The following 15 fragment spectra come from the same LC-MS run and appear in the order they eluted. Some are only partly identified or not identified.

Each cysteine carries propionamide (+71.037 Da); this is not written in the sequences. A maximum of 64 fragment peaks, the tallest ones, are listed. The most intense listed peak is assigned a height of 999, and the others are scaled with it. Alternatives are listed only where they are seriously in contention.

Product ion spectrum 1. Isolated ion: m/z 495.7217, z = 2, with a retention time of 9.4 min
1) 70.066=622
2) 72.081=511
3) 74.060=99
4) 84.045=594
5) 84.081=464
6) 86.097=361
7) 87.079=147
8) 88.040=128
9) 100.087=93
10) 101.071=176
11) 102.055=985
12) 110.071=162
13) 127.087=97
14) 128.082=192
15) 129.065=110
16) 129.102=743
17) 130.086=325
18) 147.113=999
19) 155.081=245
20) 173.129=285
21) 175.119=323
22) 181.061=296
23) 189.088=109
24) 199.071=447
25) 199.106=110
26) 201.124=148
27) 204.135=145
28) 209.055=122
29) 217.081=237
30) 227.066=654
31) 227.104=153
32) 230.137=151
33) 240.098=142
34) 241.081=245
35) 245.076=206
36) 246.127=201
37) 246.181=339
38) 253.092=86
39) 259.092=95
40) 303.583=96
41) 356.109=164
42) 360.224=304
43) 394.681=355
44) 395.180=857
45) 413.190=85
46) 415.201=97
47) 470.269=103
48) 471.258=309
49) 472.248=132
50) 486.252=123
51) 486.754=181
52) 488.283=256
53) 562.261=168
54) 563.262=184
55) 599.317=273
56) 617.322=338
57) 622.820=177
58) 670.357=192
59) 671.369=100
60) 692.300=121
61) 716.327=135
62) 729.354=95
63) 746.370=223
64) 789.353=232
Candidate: EDEEQNVK [high, 99%]
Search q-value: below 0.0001; Residues the ladder does not order: E1-D2
Interpreted peaks:
y(1)	147.113
a(1)	102.055
y(1)-H2O	129.102
b(2)-H2O	227.066
imm. E-H2O	84.045
imm. V	72.081
imm. K-NH3	84.081
y(2)	246.181
y(5)	617.322
y(1)-NH3	130.086
y(4)-NH3	471.258
y(3)	360.224
y(5)-H2O	599.317
y(4)	488.283
a(2)	217.081
y(6)	746.370
b(2)	245.076
imm. Q	101.071
b(3)-H2O	356.109
imm. D	88.040
y(4)-H2O	470.269

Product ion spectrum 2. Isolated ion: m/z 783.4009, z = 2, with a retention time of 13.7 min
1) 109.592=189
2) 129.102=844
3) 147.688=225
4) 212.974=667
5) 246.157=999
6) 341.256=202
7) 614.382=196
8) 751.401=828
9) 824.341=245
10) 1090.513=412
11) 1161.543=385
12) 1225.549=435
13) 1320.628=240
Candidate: KVLATTQM[Oxidation]QSTDAR [fairly high, 90%]
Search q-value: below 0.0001; Residues the ladder does not order: K1-L3, A4-T6, M8-D12, A13-R14
Interpreted peaks:
y(2)	246.157
precursor-CH4SO(2+)	751.401
y(11)	1225.549
y(10)-CH4SO	1090.513
y(11)-CH4SO	1161.543
y(7)	824.341
b(12)	1320.628
b(3)	341.256
b(6)	614.382

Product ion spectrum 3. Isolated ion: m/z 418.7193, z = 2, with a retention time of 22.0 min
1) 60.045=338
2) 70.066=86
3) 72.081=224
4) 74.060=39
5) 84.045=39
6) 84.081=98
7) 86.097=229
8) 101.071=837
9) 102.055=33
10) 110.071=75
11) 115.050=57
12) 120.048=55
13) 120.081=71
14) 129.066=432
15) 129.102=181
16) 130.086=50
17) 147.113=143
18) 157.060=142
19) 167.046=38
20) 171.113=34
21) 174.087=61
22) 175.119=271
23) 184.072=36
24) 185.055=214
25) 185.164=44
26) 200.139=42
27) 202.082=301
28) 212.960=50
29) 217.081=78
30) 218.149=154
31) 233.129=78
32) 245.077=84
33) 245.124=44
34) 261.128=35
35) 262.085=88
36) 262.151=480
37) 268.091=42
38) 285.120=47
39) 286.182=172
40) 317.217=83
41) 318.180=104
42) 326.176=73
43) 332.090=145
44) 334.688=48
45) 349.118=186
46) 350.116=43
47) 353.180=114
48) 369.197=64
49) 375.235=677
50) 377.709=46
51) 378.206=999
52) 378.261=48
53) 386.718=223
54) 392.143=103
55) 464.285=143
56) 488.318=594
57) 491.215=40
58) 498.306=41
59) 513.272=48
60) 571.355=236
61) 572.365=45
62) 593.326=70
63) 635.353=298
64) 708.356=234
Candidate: SNM[Oxidation]LLSR [high, 99%]
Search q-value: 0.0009; Residues the ladder does not order: S1-N2
Interpreted peaks:
y(3)	375.235
y(4)	488.318
y(2)	262.151
a(1)	60.045
b(2)	202.082
y(5)	635.353
y(1)	175.119
y(5)-CH4SO	571.355
imm. L/I	86.097
precursor-CH4SO(2+)	386.718
b(2)-NH3	185.055
b(3)	349.118
y(5)-CH4SO(2+)	286.182
b(3)-NH3	332.090
y(5)(2+)	318.180
a(2)	174.087
b(3)-CH4SO	285.120
y(2)-NH3	245.124
b(2)-H2O	184.072

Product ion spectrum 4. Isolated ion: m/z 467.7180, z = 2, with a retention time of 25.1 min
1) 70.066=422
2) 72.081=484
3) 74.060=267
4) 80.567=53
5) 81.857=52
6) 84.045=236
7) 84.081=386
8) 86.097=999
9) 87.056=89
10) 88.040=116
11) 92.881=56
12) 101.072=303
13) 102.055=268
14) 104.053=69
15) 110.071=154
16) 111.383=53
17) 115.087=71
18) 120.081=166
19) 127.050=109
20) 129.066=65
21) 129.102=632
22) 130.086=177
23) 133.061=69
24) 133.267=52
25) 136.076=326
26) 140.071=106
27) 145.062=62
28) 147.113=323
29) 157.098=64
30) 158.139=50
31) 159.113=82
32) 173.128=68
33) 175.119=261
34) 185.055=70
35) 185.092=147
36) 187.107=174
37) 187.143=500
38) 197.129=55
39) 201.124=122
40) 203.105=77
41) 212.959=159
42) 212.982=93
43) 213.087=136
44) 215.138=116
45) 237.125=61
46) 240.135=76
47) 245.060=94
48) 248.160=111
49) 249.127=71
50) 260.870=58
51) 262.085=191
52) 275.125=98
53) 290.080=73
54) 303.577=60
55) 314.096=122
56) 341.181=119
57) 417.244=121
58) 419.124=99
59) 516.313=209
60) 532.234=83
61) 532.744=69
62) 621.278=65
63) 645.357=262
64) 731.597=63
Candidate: DCEVIER [fairly high, 90%]
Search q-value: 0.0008; Residues the ladder does not order: D1-C2, I5-E6
Interpreted peaks:
imm. L/I	86.097
imm. V	72.081
imm. E	102.055
y(5)	645.357
y(1)	175.119
imm. E-H2O	84.045
y(4)	516.313
a(2)	262.085
y(3)	417.244
a(1)	88.040
b(3)	419.124
b(2)	290.080

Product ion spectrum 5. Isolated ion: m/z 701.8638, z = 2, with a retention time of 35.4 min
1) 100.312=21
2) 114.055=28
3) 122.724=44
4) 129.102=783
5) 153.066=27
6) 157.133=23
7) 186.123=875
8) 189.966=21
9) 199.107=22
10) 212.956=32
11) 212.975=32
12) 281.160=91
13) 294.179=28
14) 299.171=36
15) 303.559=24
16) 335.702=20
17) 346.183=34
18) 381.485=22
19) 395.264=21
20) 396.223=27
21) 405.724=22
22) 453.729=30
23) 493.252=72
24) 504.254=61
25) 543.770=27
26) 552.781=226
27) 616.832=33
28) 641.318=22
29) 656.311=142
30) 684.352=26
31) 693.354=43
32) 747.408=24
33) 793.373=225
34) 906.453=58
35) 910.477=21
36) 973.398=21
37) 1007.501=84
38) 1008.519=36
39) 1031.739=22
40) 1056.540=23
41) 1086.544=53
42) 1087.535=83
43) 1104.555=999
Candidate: [Acetyl]-AGKPTLHYFNGR [high, 99%]
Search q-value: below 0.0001; Residues the ladder does not order: N10-R12
Interpreted peaks:
y(9)	1104.555
internal GK	186.123
y(9)(2+)	552.781
y(6)	793.373
y(5)	656.311
b(3)-H2O	281.160
y(8)	1007.501
y(9)-NH3	1087.535
y(4)	493.252
y(8)(2+)	504.254
y(7)	906.453
y(9)-H2O	1086.544
precursor-NH3(2+)	693.354
b(3)	299.171
y(3)	346.183
y(10)(2+)	616.832
y(7)(2+)	453.729
b(1)	114.055
b(2)-H2O	153.066
b(4)	396.223
y(9)-H2O(2+)	543.770
b(7)	747.408
internal PT	199.107
b(8)	910.477

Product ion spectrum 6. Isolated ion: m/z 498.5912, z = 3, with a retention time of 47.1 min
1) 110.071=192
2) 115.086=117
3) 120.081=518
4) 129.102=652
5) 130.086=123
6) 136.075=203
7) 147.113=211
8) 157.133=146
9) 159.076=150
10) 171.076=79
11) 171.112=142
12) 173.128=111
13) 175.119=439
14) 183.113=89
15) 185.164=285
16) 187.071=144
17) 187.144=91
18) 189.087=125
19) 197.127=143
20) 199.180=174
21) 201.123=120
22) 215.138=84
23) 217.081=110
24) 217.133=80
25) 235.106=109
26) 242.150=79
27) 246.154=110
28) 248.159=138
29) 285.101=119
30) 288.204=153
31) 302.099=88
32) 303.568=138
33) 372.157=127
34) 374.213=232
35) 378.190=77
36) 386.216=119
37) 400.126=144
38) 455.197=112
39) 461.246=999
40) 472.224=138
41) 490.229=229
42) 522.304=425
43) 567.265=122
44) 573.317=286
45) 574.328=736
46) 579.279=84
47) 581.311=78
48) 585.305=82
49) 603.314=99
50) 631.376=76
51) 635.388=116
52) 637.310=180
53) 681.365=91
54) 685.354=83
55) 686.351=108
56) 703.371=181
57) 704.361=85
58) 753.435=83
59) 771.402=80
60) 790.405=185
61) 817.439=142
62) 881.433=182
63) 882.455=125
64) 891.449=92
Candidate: QLM[Oxidation]TLTSELSQAR [high, 99%]
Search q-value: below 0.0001; Residues the ladder does not order: Q1-L2, M3-T4
Interpreted peaks:
y(4)	461.246
y(5)	574.328
y(1)	175.119
y(3)	374.213
b(4)	490.229
y(7)	790.405
y(6)	703.371
b(4)-H2O	472.224
b(3)-NH3	372.157
y(2)	246.154
b(6)-H2O	686.351
b(5)	603.314
y(8)	891.449
b(6)	704.361
y(6)-H2O	685.354
b(5)-H2O	585.305
b(2)	242.150

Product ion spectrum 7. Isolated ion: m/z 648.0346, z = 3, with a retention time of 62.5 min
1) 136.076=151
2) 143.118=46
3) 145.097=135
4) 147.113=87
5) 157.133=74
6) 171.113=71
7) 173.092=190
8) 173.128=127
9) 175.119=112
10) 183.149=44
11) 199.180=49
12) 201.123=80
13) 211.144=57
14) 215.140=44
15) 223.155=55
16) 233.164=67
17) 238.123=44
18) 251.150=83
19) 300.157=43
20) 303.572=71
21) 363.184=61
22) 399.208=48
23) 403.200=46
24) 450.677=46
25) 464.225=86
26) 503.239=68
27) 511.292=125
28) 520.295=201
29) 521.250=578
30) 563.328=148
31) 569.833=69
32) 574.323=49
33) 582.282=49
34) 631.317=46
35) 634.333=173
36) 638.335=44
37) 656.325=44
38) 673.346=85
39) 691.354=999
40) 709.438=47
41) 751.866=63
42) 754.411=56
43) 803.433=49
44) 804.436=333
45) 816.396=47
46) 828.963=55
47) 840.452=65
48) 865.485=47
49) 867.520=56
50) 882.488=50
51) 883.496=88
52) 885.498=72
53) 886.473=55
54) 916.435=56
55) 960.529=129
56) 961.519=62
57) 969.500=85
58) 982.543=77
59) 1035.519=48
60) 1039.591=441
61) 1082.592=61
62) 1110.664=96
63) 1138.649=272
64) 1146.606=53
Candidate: TALGRPISSVGVLGLGTMGR [high, 99%]
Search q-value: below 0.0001; Residues the ladder does not order: T1-A2, G4-I7, M18-G19
Interpreted peaks:
y(7)	691.354
y(5)	521.250
b(11)	1039.591
y(8)	804.436
b(12)	1138.649
b(11)(2+)	520.295
b(2)	173.092
y(6)	634.333
a(2)	145.097
y(10)	960.529
internal IS-CO	173.128
b(11)-H2O(2+)	511.292
y(1)	175.119
a(12)	1110.664
b(9)	883.496
y(4)	464.225
y(7)-H2O	673.346
internal IS	201.123
y(18)(2+)	885.498
internal LG	171.113
b(12)(2+)	569.833
y(5)-H2O	503.239
y(3)	363.184
internal PI	211.144
y(9)-NH3	886.473
y(17)(2+)	828.963
b(7)	709.438
b(9)-H2O	865.485
internal LGTM	403.200
internal LG-CO	143.118
internal PI-CO	183.149

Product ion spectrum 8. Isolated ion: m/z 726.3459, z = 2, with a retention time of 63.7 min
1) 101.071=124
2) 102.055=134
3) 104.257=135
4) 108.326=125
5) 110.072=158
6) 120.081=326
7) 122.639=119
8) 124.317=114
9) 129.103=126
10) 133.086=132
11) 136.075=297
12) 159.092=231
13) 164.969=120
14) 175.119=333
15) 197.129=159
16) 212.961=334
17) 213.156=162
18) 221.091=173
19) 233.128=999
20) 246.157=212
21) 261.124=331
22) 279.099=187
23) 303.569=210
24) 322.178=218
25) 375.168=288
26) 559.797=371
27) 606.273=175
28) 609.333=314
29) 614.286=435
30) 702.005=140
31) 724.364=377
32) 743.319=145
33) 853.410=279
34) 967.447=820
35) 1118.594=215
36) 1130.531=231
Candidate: [Gln->pyro-Glu]-QLPYNEDSYLAR [high, 99%]
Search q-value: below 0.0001; Residues the ladder does not order: Q1-L2, S8-L10
Interpreted peaks:
y(8)	967.447
y(10)(2+)	614.286
y(6)	724.364
y(1)	175.119
y(5)	609.333
imm. Y	136.075
internal PYN	375.168
y(7)	853.410
y(9)	1130.531
b(3)	322.178
y(2)	246.157
a(2)	197.129
imm. E	102.055
imm. Q	101.071

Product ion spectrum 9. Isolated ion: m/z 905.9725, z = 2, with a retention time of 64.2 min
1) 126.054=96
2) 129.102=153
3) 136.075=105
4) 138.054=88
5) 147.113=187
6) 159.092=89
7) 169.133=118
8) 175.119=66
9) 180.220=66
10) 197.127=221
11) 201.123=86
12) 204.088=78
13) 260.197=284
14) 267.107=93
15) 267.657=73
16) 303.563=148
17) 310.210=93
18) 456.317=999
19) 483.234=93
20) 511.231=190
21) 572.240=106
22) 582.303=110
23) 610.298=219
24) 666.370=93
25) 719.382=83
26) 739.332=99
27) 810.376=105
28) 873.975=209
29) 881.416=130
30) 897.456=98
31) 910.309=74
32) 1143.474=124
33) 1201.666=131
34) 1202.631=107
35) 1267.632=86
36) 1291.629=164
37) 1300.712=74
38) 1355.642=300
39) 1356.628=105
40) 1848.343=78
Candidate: IMEHVEAAM[Oxidation]DLVPVLK [high, 99%]
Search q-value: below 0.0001; Residues the ladder does not order: I1-E3, M9-D10, L11-V12, P13-V14
Interpreted peaks:
y(4)	456.317
b(12)	1355.642
y(2)	260.197
internal VP	197.127
b(5)	610.298
precursor-CH4SO(2+)	873.975
b(4)	511.231
y(1)	147.113
b(12)-CH4SO	1291.629
y(1)-H2O	129.102
b(8)	881.416
b(10)	1143.474
internal VP-CO	169.133
a(5)	582.303
b(10)(2+)	572.240
b(7)	810.376
b(6)	739.332
precursor-NH3(2+)	897.456
internal LVP	310.210
a(4)	483.234
internal EH	267.107
y(13)(2+)	719.382
y(12)	1300.712

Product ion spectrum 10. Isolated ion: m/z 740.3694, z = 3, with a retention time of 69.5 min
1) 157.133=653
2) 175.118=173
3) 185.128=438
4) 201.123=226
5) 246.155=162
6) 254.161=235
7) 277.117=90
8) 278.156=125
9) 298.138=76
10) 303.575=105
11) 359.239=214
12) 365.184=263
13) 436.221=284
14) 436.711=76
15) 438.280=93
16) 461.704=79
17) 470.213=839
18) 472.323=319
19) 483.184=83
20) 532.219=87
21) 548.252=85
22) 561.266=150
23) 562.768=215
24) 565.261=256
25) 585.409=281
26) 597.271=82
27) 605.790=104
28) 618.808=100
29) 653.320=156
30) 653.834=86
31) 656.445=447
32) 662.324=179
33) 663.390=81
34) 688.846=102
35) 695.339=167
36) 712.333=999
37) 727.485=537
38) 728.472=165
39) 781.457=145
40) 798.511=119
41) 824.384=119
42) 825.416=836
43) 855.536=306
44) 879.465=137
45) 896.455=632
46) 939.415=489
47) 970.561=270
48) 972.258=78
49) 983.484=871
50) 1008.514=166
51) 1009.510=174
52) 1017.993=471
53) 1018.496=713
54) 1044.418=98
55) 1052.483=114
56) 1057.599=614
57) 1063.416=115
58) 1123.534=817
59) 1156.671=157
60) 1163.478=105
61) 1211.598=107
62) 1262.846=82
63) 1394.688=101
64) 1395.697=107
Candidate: LAPRPQSEEDLSALFEASMK [high, 99%]
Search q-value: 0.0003; Residues the ladder does not order: L1-A2, P3-R4, P5-Q6, S7-E8, M19-K20
Interpreted peaks:
y(6)	712.333
y(9)	983.484
y(7)	825.416
b(10)	1123.534
y(18)(2+)+i	1018.496
a(2)	157.133
y(8)	896.455
y(18)(2+)	1017.993
b(2)	185.128
y(4)	436.221
y(3)	365.184
y(5)	565.261
internal PR	254.161
internal LS	201.123
b(12)(2+)	662.324
b(9)+i	1009.510
b(9)	1008.514
b(12)-H2O(2+)	653.320
b(8)	879.465
y(2)	278.156
y(11)	1211.598
b(13)+i	1395.697
b(13)-H2O(2+)	688.846
b(13)	1394.688
b(11)(2+)	618.808
b(4)	438.280
internal FE	277.117
b(6)	663.390

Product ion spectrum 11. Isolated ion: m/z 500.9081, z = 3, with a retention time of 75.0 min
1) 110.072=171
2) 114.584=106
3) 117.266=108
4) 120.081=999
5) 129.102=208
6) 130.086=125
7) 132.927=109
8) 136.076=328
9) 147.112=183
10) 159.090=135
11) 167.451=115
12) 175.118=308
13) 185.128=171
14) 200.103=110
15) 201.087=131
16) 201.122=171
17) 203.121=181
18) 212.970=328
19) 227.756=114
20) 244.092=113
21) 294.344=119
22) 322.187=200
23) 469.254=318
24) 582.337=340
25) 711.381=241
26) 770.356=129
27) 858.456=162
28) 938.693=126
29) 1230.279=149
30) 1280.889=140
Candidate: AQDQAEFELFFR [high, 99%]
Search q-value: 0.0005; Residues the ladder does not order: A1-Q2, D3-E6
Interpreted peaks:
imm. F	120.081
y(4)	582.337
y(3)	469.254
y(1)	175.118
y(5)	711.381
y(2)	322.187
y(6)	858.456
internal AE	201.087
internal QD	244.092
b(2)	200.103

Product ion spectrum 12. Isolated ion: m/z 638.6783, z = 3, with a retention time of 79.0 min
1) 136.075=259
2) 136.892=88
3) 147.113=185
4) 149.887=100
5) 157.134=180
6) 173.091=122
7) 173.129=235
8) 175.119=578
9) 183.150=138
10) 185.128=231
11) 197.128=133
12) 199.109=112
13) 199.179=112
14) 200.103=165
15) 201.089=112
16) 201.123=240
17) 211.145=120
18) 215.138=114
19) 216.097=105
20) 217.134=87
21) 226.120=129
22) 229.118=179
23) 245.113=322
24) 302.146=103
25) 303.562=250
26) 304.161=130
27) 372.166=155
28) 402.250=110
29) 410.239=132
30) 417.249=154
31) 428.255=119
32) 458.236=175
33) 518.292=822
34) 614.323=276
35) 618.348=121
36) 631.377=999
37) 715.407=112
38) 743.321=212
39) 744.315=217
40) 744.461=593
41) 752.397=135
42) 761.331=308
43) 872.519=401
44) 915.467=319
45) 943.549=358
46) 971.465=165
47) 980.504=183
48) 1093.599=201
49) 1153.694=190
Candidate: ISSENTEPLAQLLTLER [high, 99%]
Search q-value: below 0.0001; Residues the ladder does not order: I1-S2, S3-E7, P8-L9
Interpreted peaks:
y(5)	631.377
y(4)	518.292
y(6)	744.461
y(1)	175.119
y(7)	872.519
y(8)	943.549
b(7)	761.331
b(2)	201.123
a(2)	173.129
internal LA	185.128
b(7)-H2O	743.321
y(10)	1153.694
internal LA-CO	157.134
internal AQ	200.103
b(9)	971.465
y(3)	417.249
internal PL-CO	183.150
internal LT-H2O	197.128
internal PLAQ	410.239
y(2)	304.161
internal PL	211.145
internal LT	215.138
internal NT	216.097

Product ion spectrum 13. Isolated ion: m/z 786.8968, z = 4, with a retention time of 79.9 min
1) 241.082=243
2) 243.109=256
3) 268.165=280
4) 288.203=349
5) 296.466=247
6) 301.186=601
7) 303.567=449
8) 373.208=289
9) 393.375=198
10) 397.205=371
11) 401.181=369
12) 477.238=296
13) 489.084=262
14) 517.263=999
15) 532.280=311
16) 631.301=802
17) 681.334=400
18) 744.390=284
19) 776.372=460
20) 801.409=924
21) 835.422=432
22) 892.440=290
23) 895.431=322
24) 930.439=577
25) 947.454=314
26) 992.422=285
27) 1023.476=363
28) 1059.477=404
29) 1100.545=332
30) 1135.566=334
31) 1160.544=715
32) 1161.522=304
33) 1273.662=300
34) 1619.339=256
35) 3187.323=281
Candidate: EAFALTTVETGIQNPGLELTEEGINPEGSK [fairly high, 90%]
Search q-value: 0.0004; Residues the ladder does not order: E1-L5, T6-Q13, P15-L19, P26-K30
Interpreted peaks:
y(5)	517.263
y(8)	801.409
y(6)	631.301
y(11)	1160.544
y(9)	930.439
y(16)(2+)	835.422
y(10)	1059.477
b(4)-H2O	401.181
y(18)-H2O(2+)	947.454
b(5)	532.280
y(17)(2+)	892.440
y(7)	744.390
internal PGL	268.165
internal QN	243.109

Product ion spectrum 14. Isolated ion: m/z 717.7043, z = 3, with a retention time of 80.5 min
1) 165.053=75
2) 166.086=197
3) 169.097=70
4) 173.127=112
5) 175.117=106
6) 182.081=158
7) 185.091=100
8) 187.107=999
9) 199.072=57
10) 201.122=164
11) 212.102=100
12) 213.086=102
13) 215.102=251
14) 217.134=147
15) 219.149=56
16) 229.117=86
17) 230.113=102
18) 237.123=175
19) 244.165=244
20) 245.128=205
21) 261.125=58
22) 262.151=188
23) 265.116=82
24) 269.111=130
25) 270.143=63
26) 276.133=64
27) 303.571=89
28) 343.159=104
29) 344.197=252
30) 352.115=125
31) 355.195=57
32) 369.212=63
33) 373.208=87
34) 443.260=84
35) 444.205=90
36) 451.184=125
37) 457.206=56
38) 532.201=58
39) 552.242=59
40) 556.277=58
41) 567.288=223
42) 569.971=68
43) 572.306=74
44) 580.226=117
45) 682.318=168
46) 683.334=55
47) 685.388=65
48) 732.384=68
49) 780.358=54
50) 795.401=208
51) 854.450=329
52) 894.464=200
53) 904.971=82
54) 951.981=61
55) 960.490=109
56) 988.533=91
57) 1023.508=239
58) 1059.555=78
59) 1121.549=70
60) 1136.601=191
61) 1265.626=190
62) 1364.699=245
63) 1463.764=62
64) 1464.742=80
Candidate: DVQTPFVVELEVLDGHEPK [high, 99%]
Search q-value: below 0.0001; Residues the ladder does not order: D1-V2, P5-F6, G15-H16, P18-K19
Interpreted peaks:
y(3)(2+)	187.107
y(15)(2+)	854.450
internal PFV	344.197
b(2)	215.102
y(12)	1364.699
y(2)	244.165
y(9)	1023.508
y(5)	567.288
y(7)	795.401
internal PF	245.128
y(8)	894.464
y(10)	1136.601
y(11)	1265.626
y(6)	682.318
internal VE-CO	201.122
internal PF-CO	217.134
y(17)-NH3(2+)	960.490
b(3)	343.159
internal QT	230.113
internal QT-H2O	212.102
b(4)	444.205
y(3)	373.208
internal VE	229.117
internal PFVV	443.260
y(16)(2+)	904.971
internal PFVVE	572.306
y(13)(2+)	732.384
internal PFVVEL	685.388
y(13)	1463.764
y(3)-H2O	355.195

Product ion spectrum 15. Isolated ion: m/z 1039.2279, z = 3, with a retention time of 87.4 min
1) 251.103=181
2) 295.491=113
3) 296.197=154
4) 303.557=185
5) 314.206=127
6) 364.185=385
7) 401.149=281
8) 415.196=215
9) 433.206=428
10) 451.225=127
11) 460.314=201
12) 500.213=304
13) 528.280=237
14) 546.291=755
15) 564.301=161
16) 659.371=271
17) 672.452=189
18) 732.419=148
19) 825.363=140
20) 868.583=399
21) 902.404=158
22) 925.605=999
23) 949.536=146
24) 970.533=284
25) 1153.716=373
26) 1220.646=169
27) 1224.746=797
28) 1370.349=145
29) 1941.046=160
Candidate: SYLLSLPMGDVPIDGM[Oxidation]SVADLGPVVLSLLK [medium, 80%] / SYLLSLPM[Oxidation]GDVPIDGMSVADLGPVVLSLLK [very low, 10%]
Interpreted peaks (top candidate):
y(9)	925.605
y(12)	1224.746
b(5)-H2O	546.291
y(8)	868.583
b(3)	364.185
y(11)	1153.716
internal PMGDV	500.213
y(19)(2+)	970.533
internal PMGD	401.149
b(6)-H2O	659.371
y(4)	460.314
y(6)	672.452
b(2)	251.103
b(5)	564.301
internal PVV	296.197
internal LLS	314.206

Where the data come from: The sample was taken from Bos taurus. Experimental condition: strain: German Holstein; material: kidney cortex and medulla; medium: total mixed ration, 15% crude protein. Enzymatic digestion was performed using trypsin. For these measurements the instrument was Q Exactive HF.